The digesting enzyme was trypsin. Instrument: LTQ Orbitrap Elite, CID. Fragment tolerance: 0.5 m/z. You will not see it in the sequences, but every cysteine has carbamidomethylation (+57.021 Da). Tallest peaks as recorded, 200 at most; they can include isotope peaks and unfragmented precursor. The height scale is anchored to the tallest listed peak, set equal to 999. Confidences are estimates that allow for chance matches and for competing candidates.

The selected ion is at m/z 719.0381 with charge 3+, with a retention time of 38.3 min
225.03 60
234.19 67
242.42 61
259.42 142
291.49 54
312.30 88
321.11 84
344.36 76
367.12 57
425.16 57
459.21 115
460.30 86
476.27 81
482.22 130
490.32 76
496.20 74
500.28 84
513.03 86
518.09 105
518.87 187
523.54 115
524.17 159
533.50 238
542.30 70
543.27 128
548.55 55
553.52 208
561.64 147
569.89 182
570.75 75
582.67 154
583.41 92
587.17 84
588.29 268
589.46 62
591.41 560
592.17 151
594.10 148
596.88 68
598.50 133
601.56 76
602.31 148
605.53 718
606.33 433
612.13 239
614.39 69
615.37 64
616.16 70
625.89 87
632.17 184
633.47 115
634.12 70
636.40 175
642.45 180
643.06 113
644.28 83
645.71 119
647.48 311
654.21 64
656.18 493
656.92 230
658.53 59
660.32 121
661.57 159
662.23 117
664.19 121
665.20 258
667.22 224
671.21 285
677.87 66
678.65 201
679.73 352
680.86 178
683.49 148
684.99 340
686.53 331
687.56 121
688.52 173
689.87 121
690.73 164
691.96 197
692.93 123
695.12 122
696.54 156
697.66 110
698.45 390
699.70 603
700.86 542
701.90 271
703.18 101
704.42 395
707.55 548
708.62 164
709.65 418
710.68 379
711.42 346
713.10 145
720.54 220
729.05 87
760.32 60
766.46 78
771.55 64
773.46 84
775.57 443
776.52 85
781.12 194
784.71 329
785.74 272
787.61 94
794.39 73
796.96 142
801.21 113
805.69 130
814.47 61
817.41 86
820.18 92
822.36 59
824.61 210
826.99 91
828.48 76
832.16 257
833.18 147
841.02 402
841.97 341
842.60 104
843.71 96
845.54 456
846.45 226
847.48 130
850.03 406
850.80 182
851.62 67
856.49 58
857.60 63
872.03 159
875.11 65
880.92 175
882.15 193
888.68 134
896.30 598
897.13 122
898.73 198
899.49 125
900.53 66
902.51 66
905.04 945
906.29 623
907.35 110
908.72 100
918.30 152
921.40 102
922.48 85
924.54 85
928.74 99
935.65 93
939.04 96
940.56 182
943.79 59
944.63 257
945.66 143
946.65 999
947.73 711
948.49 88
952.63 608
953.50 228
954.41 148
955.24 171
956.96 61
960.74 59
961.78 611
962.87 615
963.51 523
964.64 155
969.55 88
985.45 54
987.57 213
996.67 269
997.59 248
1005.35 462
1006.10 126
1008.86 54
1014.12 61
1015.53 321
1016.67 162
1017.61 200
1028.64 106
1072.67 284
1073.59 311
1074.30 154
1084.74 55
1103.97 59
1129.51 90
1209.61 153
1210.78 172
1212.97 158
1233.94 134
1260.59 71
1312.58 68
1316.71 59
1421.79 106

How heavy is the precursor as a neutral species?
The calculation (m/z − 1.00728) × 3 returns 2154.092 Da.

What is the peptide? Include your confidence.
TEELSREVAGHTEQLQISK
Chance of being right: 99%
Other possibilities: n/a

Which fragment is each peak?
m/z 234.19: y2
m/z 588.29: y5
m/z 589.46: y5 isotope
m/z 605.53: b11²⁺
m/z 656.18: y12²⁺ or b12²⁺
m/z 698.45: b6-H2O or y6-H2O
m/z 784.71: b14²⁺
m/z 841.02: b15²⁺
m/z 845.54: y7 or b7
m/z 898.73: y16²⁺
m/z 905.04: b16²⁺
m/z 944.63: b8
m/z 945.66: b8 isotope
m/z 946.65: y8
m/z 947.73: y8 isotope
m/z 961.78: b17²⁺
m/z 962.87: y17²⁺
m/z 1005.35: b18²⁺
m/z 1015.53: b9
m/z 1016.67: b9 isotope
m/z 1072.67: b10
m/z 1209.61: b11